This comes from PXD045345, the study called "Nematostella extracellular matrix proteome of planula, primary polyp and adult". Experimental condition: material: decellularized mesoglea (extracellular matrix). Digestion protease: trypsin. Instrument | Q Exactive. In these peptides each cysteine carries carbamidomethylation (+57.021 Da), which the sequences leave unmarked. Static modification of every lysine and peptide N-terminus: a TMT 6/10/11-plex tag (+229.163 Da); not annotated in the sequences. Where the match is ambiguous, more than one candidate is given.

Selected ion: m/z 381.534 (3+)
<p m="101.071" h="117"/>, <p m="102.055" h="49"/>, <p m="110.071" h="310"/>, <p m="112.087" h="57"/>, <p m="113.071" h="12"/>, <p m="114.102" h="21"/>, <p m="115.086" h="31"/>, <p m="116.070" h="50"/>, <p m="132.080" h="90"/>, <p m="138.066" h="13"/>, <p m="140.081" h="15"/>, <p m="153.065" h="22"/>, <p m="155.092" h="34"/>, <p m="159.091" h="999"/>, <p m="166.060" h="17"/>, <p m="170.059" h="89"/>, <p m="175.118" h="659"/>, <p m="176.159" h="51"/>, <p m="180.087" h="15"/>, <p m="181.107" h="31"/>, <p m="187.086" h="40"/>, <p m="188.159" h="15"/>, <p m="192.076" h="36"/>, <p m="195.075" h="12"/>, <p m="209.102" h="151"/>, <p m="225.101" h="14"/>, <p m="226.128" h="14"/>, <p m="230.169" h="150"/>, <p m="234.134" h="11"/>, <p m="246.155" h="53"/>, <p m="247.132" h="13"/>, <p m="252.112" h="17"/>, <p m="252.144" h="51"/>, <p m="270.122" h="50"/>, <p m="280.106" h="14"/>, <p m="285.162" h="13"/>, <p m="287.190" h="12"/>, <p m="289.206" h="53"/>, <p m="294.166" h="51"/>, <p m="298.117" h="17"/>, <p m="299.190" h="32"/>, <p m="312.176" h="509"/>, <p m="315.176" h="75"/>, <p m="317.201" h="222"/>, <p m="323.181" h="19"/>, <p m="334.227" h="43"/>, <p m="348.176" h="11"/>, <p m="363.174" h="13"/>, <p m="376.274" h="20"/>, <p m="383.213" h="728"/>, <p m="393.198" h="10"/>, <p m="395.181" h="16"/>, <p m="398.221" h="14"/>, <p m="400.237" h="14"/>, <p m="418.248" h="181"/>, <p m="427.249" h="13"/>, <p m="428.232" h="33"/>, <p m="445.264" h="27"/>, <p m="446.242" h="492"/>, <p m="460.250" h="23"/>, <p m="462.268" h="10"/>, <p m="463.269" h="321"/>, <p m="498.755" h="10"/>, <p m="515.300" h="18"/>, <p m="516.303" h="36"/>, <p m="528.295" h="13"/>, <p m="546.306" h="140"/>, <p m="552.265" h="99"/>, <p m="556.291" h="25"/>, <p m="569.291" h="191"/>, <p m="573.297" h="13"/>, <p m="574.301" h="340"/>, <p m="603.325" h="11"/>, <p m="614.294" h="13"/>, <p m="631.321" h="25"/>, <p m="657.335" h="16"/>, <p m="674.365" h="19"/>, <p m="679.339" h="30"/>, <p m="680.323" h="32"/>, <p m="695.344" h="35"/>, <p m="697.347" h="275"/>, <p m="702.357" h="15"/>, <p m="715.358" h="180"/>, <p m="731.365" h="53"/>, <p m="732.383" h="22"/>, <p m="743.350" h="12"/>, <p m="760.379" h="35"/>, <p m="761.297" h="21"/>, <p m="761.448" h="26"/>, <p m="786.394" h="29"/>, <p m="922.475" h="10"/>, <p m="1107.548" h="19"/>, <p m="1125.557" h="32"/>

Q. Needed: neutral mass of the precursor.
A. Evaluating 3 × (m/z − 1.00728) gives 1141.580 Da.

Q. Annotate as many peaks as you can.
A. y1 (175.118) | y2 (312.176) | y3 (383.213) | y4 (569.291) | y5 (697.347) | b1 (317.201) | b2 (446.242) | b3 (574.301) | b4 (760.379) | y2-H2O (294.166) | y4-NH3 (552.265) | y5-NH3 (680.323) | b2-H2O (428.232) | b3-H2O (556.291) | b4-NH3 (743.350) | a1 (289.206) | a2 (418.248) | a3 (546.306) | a4 (732.383) | internal-AH-CO (181.107) | internal-AH (209.102) | internal-WAH (395.181) | immonium Q (101.071) | immonium E (102.055) | immonium H (110.071) | immonium R-NH3 (112.087) | immonium W (159.091) | tag ion (230.169)

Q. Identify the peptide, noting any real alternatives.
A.
  SEQWAHR - 99%

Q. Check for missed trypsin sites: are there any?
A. Zero missed sites.

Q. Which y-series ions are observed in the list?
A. y1, y2, y3, y4 and y5.